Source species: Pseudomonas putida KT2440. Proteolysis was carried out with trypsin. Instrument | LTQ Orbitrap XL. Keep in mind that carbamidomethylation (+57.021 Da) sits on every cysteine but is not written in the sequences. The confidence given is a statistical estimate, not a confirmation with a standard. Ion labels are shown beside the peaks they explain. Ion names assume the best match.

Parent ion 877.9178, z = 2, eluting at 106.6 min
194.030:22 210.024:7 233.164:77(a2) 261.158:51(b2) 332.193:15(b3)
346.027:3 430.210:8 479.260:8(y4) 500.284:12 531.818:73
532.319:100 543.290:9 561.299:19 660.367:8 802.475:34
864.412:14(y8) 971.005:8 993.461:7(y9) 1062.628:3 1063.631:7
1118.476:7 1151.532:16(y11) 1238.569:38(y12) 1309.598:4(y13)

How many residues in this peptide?
17 residues in total.

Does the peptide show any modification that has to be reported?
No modifications to list.

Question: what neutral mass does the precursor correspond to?
Neutral mass = 2 × (m/z − 1.00728) = 1753.821 Da.

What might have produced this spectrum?
FLANASSAEGQAEFANK
Confidence: 98%